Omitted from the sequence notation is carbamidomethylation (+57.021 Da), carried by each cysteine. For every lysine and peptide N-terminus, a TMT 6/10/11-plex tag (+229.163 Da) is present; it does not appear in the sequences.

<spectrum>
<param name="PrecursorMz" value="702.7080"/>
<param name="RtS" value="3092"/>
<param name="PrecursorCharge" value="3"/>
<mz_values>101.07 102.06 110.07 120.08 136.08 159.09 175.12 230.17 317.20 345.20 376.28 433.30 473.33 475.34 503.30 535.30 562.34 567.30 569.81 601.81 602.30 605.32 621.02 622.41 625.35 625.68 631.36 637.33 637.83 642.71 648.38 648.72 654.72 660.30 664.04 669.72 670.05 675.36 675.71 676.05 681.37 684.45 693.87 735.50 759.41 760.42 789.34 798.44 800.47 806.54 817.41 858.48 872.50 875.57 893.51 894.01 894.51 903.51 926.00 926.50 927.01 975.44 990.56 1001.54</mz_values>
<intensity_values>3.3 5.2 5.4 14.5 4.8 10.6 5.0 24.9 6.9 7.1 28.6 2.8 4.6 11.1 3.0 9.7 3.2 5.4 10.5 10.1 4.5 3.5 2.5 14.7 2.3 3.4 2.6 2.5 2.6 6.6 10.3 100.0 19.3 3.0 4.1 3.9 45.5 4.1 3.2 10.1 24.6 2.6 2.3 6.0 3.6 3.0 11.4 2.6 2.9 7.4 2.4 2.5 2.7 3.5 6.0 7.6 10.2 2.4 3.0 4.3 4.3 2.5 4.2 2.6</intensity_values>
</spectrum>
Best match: DM(+15.99)LGSLRDS(+79.97)ALFVK (fairly confident)
Chemical formula: C84[13C]8H155N20[15N]2O29PS
Monoisotopic mass: 2105.0998 Da
Mass error: +1.1 ppm
Matched intensity: 41%
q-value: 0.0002
From protein: Cdc42 effector protein 4 (Cdc42ep4, Q9JM96)
Taxon: Mus musculus
Stretches of unproven order: M2-L3, G4-D8
Peaks accounted for: imm. F 120.08 | tag ion 230.17 | a1 317.20 | b1 345.20 | y1 376.28 | y2 475.34 | b8²⁺ 567.30 | b9-H3PO4²⁺ 601.81 | b3 605.32 | y3 622.41 | b10-H3PO4²⁺ 637.33 | b10-H3PO4²⁺ isotope 637.83 | precursor-H3PO4³⁺ 670.05 | precursor-CH4SO³⁺ 681.37 | b11-H3PO4²⁺ 693.87 | y4 735.50 | y5 806.54 | y6-H3PO4 875.57 | b7-NH3 1001.54

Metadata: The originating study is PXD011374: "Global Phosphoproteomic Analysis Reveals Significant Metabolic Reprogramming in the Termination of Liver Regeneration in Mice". The specimen is from Mus musculus. Sample conditions: material: liver; extract: phosphopeptides (IMAC enrichment). Proteins were proteolysed with trypsin. Recorded with HCD fragmentation (instrument: Q Exactive Plus).